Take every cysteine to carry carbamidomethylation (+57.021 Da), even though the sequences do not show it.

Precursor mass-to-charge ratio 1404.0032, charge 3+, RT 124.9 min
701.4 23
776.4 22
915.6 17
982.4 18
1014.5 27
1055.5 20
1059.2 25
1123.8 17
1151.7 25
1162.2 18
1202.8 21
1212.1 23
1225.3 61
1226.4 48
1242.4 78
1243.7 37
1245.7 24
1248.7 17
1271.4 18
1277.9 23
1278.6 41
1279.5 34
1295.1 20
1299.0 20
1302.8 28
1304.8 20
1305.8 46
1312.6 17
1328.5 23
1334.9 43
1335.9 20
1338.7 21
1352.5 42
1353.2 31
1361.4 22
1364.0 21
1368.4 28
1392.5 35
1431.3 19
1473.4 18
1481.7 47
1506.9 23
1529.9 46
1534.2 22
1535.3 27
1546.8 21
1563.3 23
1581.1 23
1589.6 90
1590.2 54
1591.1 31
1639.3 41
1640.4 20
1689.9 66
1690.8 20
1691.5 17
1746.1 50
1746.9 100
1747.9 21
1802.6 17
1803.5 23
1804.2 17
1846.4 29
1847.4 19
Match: YFAHSILTVSEEEWNTGQ(deam)TYTCVVAHEALPN(deam)RVTER (tentative); YFAHSILTVSEEEWN(deam)TGQTYTCVVAHEALPN(deam)RVTER (doubtful); YFAHSILTVSEEEWN(deam)TGQ(deam)TYTCVVAHEALPNRVTER (doubtful)
Neutral mass: 4208.988 Da
Matched peaks (first sequence):
y_27²⁺ 1589.6
y_29²⁺ 1689.9
y_30²⁺ 1746.1
y_25²⁺ 1481.7
y_23²⁺ 1352.5
y_28²⁺ 1639.3
y_32²⁺ 1846.4
b_9-H2O 1014.5
y_18²⁺ 1059.2
b_13 1506.9
b_6-H2O 701.4
y_21²⁺ 1202.8
y_19²⁺ 1123.8
b_8-H2O 915.6
b_11 1248.7

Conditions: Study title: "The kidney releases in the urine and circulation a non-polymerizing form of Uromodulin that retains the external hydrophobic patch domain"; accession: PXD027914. Sample organism: Homo sapiens. Sample conditions: method: Orbitrap Fusion Lumos, trypsin digest, CID. Proteins were subjected to digestion with trypsin. The technique used to fragment the peptides was CID. Fragment masses are of low resolution, good to about 0.5 m/z.